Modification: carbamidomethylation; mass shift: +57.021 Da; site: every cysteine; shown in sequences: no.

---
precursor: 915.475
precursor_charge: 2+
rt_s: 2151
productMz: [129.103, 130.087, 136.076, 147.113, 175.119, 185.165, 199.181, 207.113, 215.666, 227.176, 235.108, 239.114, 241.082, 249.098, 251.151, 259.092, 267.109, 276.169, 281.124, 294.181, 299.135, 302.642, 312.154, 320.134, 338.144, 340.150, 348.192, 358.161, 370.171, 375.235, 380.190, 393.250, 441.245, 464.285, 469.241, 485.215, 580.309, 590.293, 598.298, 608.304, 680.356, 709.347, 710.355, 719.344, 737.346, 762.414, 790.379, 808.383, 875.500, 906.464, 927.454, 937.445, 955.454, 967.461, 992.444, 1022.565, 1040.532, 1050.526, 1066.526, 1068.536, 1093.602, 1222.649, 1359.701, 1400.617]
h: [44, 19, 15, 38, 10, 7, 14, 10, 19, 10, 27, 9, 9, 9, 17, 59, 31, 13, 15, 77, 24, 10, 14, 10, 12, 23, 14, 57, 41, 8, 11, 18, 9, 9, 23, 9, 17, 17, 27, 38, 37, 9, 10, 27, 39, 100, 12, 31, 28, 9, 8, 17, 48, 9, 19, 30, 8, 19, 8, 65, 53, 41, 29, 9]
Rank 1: EEVIHEAFLPSNAVFK, probability 0.99
Calculated monoisotopic mass: 1828.9359 Da | Intensity explained: 82% | Bond coverage: 12 of 15 | Source protein: Dipeptidyl peptidase 3 (EmuJ_001028100, A0A068YK72) | Taxon: Echinococcus multilocularis
Peak annotations: y(7) at 762.414, y(2) at 294.181, b(9) at 1068.536, b(2) at 259.092, b(3) at 358.161, y(10) at 1093.602, b(8) at 955.454, y(1)-18 at 129.103, int(PSNA) at 370.171, y(11) at 1222.649, b(6) at 737.346, b(5) at 608.304, y(1) at 147.113, y(12)^2+ at 680.356, b(7) at 808.383, int(HE) at 267.109, y(9) at 1022.565, y(12) at 1359.701, y(8) at 875.500, int(PSN) at 299.135, b(3)-18 at 340.150, int(PSNAV) at 469.241, y(1)-17 at 130.087, b(9)-18 at 1050.526, y(3) at 393.250, a(5) at 580.309, int(IH) at 251.151, b(8)-18 at 937.445, b(5)-18 at 590.293, int(PSN-18) at 281.124, y(2)-18 at 276.169, b(7)-18 at 790.379, int(HEA) at 338.144, int(IHE) at 380.190, int(HEA-18) at 320.134, b(13)-18^2+ at 710.355, int(HE-18) at 249.098, y(4) at 464.285, parent-18^2+ at 906.464, int(HEAF) at 485.215, a(6) at 709.347, b(2)-18 at 241.082, int(HE-28) at 239.114, a(8) at 927.454

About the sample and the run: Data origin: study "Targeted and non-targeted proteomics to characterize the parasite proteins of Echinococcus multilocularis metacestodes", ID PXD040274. The sample was prepared from Echinococcus multilocularis. enzyme=trypsin. The experiment used HCD for fragmentation.